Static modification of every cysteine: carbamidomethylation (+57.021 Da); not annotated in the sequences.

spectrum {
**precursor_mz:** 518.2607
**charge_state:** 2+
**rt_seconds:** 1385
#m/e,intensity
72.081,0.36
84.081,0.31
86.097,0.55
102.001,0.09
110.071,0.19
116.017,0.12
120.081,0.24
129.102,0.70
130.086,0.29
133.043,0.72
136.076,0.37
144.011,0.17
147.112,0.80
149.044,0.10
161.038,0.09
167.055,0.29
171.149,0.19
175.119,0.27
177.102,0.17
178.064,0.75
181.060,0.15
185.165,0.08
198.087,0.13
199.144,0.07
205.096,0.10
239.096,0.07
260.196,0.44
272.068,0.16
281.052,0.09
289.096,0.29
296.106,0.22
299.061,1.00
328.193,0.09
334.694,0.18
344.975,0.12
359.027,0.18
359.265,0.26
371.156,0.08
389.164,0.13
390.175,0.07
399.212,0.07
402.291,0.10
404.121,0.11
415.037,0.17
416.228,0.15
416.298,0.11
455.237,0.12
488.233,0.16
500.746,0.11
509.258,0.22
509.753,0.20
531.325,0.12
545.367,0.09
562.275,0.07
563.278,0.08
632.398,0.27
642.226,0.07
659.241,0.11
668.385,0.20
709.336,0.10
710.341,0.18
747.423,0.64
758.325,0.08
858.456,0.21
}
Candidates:
* CQDSSVVIK (firm, 99%)
Molecular formula: C42H74N12O16S; Calculated monoisotopic mass: 1034.5066 Da; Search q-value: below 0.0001; Residues whose order the peaks leave open: C1-Q2, S5-V6
Fragment ions: imm. V at 72.081; imm. K-NH3 at 84.081; imm. L/I at 86.097; y1-H2O at 129.102; y1-NH3 at 130.086; a1 at 133.043; y1 at 147.112; int(VV-CO) at 171.149; int(VV) at 199.144; y2 at 260.196; b2-NH3 at 272.068; b2 at 289.096; y3 at 359.265; int(DSSV) at 389.164; b3 at 404.121; parent-H2O(2+) at 509.258; y5 at 545.367; y6 at 632.398; b6-H2O at 659.241; y7 at 747.423; y8-NH3 at 858.456

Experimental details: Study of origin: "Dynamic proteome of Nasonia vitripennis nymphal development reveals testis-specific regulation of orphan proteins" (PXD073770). The material is from Nasonia vitripennis. Proteolytic enzyme: trypsin. MS instrument: Q Exactive HF.